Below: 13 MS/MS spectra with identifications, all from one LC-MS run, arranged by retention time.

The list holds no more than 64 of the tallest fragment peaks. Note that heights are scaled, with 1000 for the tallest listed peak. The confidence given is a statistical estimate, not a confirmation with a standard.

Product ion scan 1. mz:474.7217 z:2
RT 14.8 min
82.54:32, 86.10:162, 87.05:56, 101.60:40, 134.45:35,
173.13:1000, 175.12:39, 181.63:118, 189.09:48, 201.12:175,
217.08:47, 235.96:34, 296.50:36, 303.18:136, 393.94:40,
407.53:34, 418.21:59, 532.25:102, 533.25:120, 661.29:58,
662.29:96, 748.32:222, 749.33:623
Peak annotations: 173.13 a2 | 748.32 y7 | 201.12 b2 | 86.10 L/I immonium | 303.18 y3 | 532.25 y5 | 418.21 y4 | 661.29 y6 | 87.05 N immonium | 189.09 internal SE-CO | 217.08 internal SE | 175.12 y1
Proposed peptide: SLSENDAGR
Probability: 99%
Matched intensity: 64%; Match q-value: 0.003; Species: Arabidopsis thaliana; Residues the ladder does not order: S1-L2, A7-G8

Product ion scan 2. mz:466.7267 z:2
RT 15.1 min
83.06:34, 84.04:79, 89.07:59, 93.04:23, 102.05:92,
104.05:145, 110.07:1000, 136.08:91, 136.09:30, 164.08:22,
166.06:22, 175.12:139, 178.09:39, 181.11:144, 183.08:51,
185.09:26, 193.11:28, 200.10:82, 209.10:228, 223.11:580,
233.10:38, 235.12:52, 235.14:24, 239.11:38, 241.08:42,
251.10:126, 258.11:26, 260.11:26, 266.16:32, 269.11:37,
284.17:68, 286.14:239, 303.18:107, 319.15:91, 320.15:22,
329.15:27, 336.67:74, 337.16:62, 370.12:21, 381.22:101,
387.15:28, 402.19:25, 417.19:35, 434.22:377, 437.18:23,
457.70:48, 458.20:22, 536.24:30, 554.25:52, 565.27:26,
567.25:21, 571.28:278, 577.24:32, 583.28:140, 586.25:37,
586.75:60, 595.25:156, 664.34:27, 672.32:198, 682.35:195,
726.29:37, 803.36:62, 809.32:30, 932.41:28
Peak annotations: 110.07 H immonium | 223.11 a2 | 682.35 y6 | 583.28 y5 | 251.10 b2 | 381.22 y3 | 136.08 Y immonium | 284.17 y2 | 266.16 y2-H2O | 664.34 y6-H2O | 565.27 y5-H2O | 437.18 internal DSPH
Proposed peptide: SYVDSPHK
Probability: 85%
Matched intensity: 39%; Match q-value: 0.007; Residues the ladder does not order: S1-Y2, D4-S5, H7-K8

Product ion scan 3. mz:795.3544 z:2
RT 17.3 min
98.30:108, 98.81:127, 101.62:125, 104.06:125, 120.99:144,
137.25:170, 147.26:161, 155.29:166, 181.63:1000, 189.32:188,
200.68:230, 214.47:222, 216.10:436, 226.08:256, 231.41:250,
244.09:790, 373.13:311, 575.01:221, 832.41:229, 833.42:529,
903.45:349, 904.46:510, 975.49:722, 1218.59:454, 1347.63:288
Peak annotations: 244.09 b2 | 216.10 a2 | 903.45 y8 | 373.13 b3 | 226.08 b2-H2O | 832.41 y7
Proposed peptide: NEENEAATENNQVK
Probability: 90%
Matched intensity: 29%; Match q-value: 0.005; Residues the ladder does not order: N1-E2, N4-A6, T8-K14

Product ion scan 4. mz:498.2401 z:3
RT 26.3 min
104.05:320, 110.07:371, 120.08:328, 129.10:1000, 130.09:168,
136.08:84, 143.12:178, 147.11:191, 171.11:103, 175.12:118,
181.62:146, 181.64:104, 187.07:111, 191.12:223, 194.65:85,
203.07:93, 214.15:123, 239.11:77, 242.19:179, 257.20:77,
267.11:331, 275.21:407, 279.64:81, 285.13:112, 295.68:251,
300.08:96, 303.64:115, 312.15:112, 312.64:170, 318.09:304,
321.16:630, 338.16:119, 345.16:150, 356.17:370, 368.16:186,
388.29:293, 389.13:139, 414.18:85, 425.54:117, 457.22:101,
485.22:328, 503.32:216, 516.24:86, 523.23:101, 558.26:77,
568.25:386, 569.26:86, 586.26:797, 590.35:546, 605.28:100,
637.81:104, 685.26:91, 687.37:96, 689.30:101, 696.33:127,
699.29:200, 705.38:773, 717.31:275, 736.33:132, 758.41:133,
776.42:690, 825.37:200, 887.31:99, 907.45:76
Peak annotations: 129.10 y1-H2O | 586.26 b5 | 705.38 y6 | 776.42 y7 | 590.35 y5 | 275.21 y2 | 568.25 b5-H2O | 110.07 H immonium | 356.17 b3 | 267.11 internal HE | 120.08 F immonium | 485.22 b4 | 104.05 M immonium | 318.09 internal DSD | 388.29 y3 | 717.31 b6 | 295.68 y5 2+ | 191.12 a2 | 503.32 y4 | 699.29 b6-H2O | 147.11 y1 | 368.16 internal HET | 242.19 internal LK | 130.09 y1-NH3 | 389.13 internal ADSD | 758.41 y7-H2O | 338.16 b3-H2O | 425.54 y11 3+ | 187.07 internal AD | 637.81 y11 2+ | 689.30 a6 | 457.22 a4 | 300.08 internal DSD-H2O | 687.37 y6-H2O | 203.07 internal DS | 194.65 y3 2+ | 239.11 internal HE-CO | 257.20 y2-H2O | 558.26 a5 | 907.45 y8
Proposed peptide: AFHETMADSDLKK
Probability: 99%
Matched intensity: 76%; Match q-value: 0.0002; Species: Arabidopsis thaliana; Residues the ladder does not order: A1-F2

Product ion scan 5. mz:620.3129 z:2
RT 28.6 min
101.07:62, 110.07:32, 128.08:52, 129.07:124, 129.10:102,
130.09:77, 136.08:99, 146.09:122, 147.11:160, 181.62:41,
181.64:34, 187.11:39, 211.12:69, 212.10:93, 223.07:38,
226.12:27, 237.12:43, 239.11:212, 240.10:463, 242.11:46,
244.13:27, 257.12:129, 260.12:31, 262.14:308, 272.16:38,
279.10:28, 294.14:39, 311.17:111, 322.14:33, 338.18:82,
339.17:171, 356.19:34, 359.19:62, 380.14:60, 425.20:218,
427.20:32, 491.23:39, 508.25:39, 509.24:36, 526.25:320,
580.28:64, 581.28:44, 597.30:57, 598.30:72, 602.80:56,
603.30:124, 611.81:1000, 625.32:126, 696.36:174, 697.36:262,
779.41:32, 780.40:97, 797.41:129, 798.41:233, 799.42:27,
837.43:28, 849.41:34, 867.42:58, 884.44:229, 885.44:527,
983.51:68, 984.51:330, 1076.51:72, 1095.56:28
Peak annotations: 611.81 precursor-NH3 2+ | 240.10 b2-NH3 | 526.25 y4 | 262.14 y2 | 697.36 b7-NH3 | 798.41 b8-NH3 | 884.44 y8 | 425.20 y3 | 239.11 b2-H2O | 696.36 y6 | 339.17 b3-NH3 | 147.11 y1 | 797.41 y7 | 257.12 b2 | 625.32 y5 | 129.10 y1-H2O | 136.08 Y immonium | 338.18 b3-H2O | 130.09 y1-NH3 | 983.51 y9 | 359.19 internal VSTA | 101.07 a1 | 380.14 internal TYD | 867.42 y8-NH3 | 597.30 b6-H2O | 242.11 internal STA-H2O | 187.11 internal VS | 508.25 y4-H2O | 272.16 internal TAV | 356.19 b3 | 260.12 internal STA | 279.10 internal YD | 244.13 y2-H2O
Proposed peptide: QQVSTAVTYDK
Probability: 99%
Matched intensity: 67%; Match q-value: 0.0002; Species: Arabidopsis thaliana; Residues the ladder does not order: none

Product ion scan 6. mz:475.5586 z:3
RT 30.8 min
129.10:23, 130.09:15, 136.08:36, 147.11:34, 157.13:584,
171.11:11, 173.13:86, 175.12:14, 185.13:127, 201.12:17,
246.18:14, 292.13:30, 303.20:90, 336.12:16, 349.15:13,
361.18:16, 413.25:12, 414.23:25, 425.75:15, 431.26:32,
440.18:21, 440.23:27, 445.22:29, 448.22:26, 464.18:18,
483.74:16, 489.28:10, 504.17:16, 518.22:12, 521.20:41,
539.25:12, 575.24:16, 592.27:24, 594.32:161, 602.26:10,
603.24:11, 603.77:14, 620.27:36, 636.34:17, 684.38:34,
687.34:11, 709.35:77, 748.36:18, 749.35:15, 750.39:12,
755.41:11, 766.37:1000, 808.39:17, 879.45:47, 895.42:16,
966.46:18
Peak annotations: 173.13 a2 | 448.22 y8 2+ | 966.46 y9 | 636.34 y5 | 201.12 b2 | 808.39 y7 | 361.18 y3 | 895.42 y8 | 483.74 y9 2+ | 603.77 y11-H2O 2+ | 175.12 y1 | 539.25 y10-H2O 2+ | 489.28 y4
Proposed peptide: SLEEASGDFKGER
Probability: 90%
Matched intensity: 9%; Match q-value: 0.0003; Residues the ladder does not order: S1-L2, G7-D8, G11-E12
Apparently also in the isolation window: ALGDYQGVK [z=2] - 147.11 y1 | 185.13 b2 | 246.18 y2 | 303.20 y3 | 431.26 y4 | 594.32 y5 | 709.35 y6 | 766.37 y7 | 879.45 y8

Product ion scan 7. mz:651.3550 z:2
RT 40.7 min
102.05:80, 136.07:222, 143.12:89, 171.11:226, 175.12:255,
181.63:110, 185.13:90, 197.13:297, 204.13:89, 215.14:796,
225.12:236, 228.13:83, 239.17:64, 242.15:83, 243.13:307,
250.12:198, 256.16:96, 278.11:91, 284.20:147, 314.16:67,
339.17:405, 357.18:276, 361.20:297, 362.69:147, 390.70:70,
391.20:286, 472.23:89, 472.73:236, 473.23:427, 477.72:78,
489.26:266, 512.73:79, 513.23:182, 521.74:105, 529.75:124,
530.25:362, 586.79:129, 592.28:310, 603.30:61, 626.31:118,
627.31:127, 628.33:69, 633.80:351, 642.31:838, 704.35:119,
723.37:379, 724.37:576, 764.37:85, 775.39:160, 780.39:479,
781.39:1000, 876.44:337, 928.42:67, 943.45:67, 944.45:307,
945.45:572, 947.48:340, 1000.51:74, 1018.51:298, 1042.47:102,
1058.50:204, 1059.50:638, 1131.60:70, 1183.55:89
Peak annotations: 947.48 y10 | 876.44 y9 | 1018.51 y11 | 171.11 b2 | 775.39 y8 | 284.20 b3 | 704.35 y7 | 143.12 a2 | 204.13 y2 | 1000.51 y11-H2O | 1131.60 y12 | 603.30 y6
Proposed peptide: VAIAATATNDAVGK
Probability: 90%
Matched intensity: 13%; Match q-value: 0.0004; Residues the ladder does not order: V1-A2, N9-V12, G13-K14
Apparently also in the isolation window: ELNYGPHQWR [z=2] - 175.12 y1 | 243.13 b2 | 357.18 b3 | 361.20 y2 | 489.26 y3 | 626.31 y4 | 723.37 y5 | 780.39 y6 | 943.45 y7

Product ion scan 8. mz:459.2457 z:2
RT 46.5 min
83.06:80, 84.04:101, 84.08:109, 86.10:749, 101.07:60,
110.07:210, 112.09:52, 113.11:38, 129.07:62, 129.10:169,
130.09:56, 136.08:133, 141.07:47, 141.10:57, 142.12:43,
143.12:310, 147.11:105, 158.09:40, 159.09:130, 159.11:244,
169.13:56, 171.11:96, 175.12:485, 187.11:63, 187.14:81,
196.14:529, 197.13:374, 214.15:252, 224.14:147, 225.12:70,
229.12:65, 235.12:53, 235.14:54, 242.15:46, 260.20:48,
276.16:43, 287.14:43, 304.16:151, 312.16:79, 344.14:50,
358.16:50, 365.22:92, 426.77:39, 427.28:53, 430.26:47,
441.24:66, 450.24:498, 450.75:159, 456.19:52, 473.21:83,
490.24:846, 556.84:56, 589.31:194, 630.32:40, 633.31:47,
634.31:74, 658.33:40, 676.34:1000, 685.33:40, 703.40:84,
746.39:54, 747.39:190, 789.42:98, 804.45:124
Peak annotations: 676.34 y5 | 490.24 y3 | 86.10 L/I immonium | 450.24 precursor-H2O 2+ | 175.12 y1 | 214.15 a2 | 159.11 internal SV-CO | 589.31 y4 | 304.16 y2 | 224.14 b2-H2O | 159.09 W immonium | 84.04 E-H2O immonium | 789.42 y6 | 473.21 y3-NH3 | 312.16 b3-NH3 | 225.12 b2-NH3 | 187.11 internal SV | 101.07 a1 | 112.09 R-NH3 immonium | 242.15 b2 | 287.14 y2-NH3 | 658.33 y5-H2O | 158.09 y1-NH3
Proposed peptide: QLSVWER
Probability: 99%
Matched intensity: 57%; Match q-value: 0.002; Residues the ladder does not order: none

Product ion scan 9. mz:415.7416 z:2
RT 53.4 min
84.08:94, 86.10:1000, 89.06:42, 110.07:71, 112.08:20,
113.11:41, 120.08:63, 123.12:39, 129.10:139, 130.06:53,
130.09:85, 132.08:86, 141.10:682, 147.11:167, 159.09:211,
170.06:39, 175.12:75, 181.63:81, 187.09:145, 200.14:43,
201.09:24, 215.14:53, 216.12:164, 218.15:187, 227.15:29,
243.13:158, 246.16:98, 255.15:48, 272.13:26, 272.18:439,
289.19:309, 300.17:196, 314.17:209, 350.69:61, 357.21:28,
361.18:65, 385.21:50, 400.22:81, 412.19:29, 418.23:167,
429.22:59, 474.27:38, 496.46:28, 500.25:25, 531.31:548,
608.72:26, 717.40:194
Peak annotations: 86.10 L/I immonium | 531.31 y5 | 272.18 a2 | 289.19 y3 | 159.09 W immonium | 314.17 internal LEA | 300.17 b2 | 717.40 y6 | 218.15 y2 | 418.23 y4 | 147.11 y1 | 243.13 internal LE | 129.10 y1-H2O | 84.08 K-NH3 immonium | 130.09 y1-NH3 | 400.22 y4-H2O | 350.69 y6-NH3 2+ | 215.14 internal LE-CO | 385.21 internal LEAA | 200.14 y2-H2O | 272.13 internal EAA | 500.25 internal WLEA | 201.09 internal EA
Proposed peptide: LWLEAAK
Probability: 99%
Matched intensity: 69%; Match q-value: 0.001; Residues the ladder does not order: none

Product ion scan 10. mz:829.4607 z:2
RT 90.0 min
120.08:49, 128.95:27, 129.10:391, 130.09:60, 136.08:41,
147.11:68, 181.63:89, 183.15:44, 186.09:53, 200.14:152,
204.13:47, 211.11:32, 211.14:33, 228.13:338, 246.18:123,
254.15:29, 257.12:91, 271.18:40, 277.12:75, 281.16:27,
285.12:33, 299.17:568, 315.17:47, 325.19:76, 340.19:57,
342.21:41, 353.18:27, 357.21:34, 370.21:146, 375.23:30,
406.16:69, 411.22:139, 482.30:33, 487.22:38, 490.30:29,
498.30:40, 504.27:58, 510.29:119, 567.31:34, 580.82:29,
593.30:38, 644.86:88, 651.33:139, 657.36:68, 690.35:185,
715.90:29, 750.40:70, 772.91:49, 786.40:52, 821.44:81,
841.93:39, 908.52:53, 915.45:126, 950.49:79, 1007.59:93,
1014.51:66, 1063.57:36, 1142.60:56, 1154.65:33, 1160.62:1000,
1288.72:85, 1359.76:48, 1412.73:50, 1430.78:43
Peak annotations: 1160.62 y10 | 299.17 b3 | 129.10 y1-H2O | 228.13 b2 | 200.14 a2 | 370.21 b4 | 411.22 y7 2+ | 651.33 y5 | 246.18 y2 | 510.29 internal PIEAV | 1007.59 b10 | 257.12 internal NAA | 644.86 y11 2+ | 1288.72 y11 | 821.44 y7 | 950.49 y8 | 277.12 internal FE | 750.40 y6 | 406.16 internal FEE | 147.11 y1 | 657.36 internal PIEAVF | 130.09 y1-NH3 | 504.27 y4 | 340.19 internal PIE | 1142.60 y10-H2O | 186.09 internal NA | 908.52 b9 | 1412.73 b13 | 772.91 y14 2+ | 120.08 F immonium | 1359.76 y12 | 183.15 internal PI-CO | 1430.78 y13 | 342.21 a4 | 271.18 a3 | 498.30 b5 | 1063.57 y9 | 357.21 y3-H2O | 1154.65 b11 | 211.14 internal PI | 211.11 b2-NH3 | 375.23 y3 | 715.90 y13 2+ | 580.82 y10 2+ | 281.16 b3-H2O | 353.18 b4-NH3
Proposed peptide: INAAKPIEAVFEEVK
Probability: 99%
Matched intensity: 83%; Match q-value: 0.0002; Residues the ladder does not order: none

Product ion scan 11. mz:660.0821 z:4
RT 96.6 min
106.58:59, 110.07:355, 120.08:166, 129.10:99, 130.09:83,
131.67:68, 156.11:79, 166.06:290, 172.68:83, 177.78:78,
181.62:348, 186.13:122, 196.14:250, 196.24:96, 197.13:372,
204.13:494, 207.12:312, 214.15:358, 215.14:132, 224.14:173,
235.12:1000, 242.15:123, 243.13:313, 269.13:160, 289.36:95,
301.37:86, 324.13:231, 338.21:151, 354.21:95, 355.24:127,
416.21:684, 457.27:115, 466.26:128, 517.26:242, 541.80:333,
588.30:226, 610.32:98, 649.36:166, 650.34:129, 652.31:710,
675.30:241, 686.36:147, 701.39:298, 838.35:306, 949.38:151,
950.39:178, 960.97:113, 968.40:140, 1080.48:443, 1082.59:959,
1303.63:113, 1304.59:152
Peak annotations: 235.12 internal PH | 1082.59 y11 | 652.31 b11-H2O 2+ | 416.21 y4 | 204.13 y2 | 214.15 a2 | 110.07 H immonium | 541.80 y11 2+ | 243.13 internal LE | 207.12 internal PH-CO | 701.39 y7 | 517.26 y5 | 324.13 internal HAD | 588.30 y6 | 224.14 b2-H2O | 120.08 F immonium | 269.13 internal PGN | 1304.59 b11-NH3 | 215.14 internal LE-CO | 650.34 y13-NH3 2+ | 355.24 b3 | 242.15 b2 | 186.13 y2-H2O | 1303.63 b11-H2O | 129.10 y1-H2O | 610.32 y12 2+ | 130.09 y1-NH3
Proposed peptide: QLLEYGFFHADPHPGNLLATPDGK
Probability: 90%
Matched intensity: 66%; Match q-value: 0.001; Residues the ladder does not order: Q1-L2, E4-P12, P14-L17, P21-D22, G23-K24

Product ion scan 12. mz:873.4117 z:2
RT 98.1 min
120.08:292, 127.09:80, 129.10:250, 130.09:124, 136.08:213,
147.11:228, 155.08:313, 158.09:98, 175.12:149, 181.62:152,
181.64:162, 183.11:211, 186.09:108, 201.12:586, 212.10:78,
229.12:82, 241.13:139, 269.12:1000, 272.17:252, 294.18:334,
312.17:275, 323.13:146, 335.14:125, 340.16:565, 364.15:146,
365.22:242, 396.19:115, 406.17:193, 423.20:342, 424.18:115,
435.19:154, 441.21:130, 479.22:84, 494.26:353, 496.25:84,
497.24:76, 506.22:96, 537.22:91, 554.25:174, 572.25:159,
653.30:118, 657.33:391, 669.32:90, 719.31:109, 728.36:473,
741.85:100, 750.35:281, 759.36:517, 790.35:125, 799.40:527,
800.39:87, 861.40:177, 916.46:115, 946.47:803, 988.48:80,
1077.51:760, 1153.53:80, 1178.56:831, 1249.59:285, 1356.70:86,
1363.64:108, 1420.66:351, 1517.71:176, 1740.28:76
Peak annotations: 269.12 internal PGN | 1178.56 y10 | 946.47 y8 | 1077.51 y9 | 201.12 a2 | 340.16 internal PGNA | 799.40 y7 | 759.36 y14 2+ | 728.36 y6 | 657.33 y5 | 494.26 y4 | 1420.66 y13 | 294.18 y2 | 155.08 internal PG | 120.08 F immonium | 1249.59 y11 | 750.35 y14-H2O 2+ | 129.10 y1-H2O | 365.22 y3 | 147.11 y1 | 136.08 Y immonium | 1517.71 y14 | 572.25 internal PGNATM | 364.15 internal AYE | 441.21 internal PGNAT | 130.09 y1-NH3 | 1363.64 y12 | 186.09 internal NA | 158.09 internal NA-CO | 669.32 b7 | 479.22 b5-H2O | 229.12 b2 | 127.09 internal PG-CO | 497.24 b5
Proposed peptide: EVPGNATMFAAYEAFK
Probability: 99%
Matched intensity: 72%; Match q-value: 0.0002; Residues the ladder does not order: E1-V2

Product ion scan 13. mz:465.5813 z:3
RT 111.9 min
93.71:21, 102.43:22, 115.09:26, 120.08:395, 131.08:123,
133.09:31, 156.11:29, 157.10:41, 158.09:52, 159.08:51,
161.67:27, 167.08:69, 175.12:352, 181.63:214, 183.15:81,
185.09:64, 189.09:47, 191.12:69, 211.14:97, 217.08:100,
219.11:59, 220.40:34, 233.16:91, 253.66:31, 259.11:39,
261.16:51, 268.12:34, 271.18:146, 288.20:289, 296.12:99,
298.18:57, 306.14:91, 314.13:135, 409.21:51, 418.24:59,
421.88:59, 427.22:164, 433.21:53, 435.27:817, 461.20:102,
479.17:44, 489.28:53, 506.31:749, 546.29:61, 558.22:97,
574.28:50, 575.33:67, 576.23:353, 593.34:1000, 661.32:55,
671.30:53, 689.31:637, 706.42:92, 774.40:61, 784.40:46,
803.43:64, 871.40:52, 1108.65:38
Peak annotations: 593.34 y5 | 435.27 y3 | 506.31 y4 | 689.31 b6 | 120.08 F immonium | 576.23 internal PSEFD | 175.12 y1 | 288.20 y2 | 427.22 b4 | 271.18 y2-NH3 | 314.13 internal PSE | 131.08 internal SA-CO | 461.20 internal PSEF | 217.08 internal SE | 296.12 internal PSE-H2O | 211.14 b2 | 706.42 y6 | 306.14 internal SAF | 233.16 internal FL-CO | 183.15 a2 | 167.08 internal PS-H2O | 191.12 internal AF-CO | 575.33 y5-H2O | 803.43 y7-H2O | 185.09 internal PS | 418.24 y3-NH3 | 219.11 internal AF | 298.18 b3 | 661.32 a6 | 489.28 y4-NH3 | 671.30 b6-H2O | 158.09 y1-NH3 | 159.08 internal SA | 261.16 internal FL | 409.21 b4-H2O | 189.09 internal SE-CO | 157.10 internal PS-CO | 253.66 y4 2+
Proposed peptide: LPSEFDLSAFLR
Probability: 99%
Matched intensity: 87%; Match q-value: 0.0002; Species: Escherichia coli; Residues the ladder does not order: L1-P2, F5-D6

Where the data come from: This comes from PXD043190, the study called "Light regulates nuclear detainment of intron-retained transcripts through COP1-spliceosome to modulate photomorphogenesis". In terms of species, the sample is from Arabidopsis thaliana. Experimental condition: genotype: DCS3 overexpression (HA tag); treatment: immunoprecipitation bait DCS3 (HA tag). Cleavage enzyme: trypsin. Data were collected with HCD fragmentation on Orbitrap Fusion.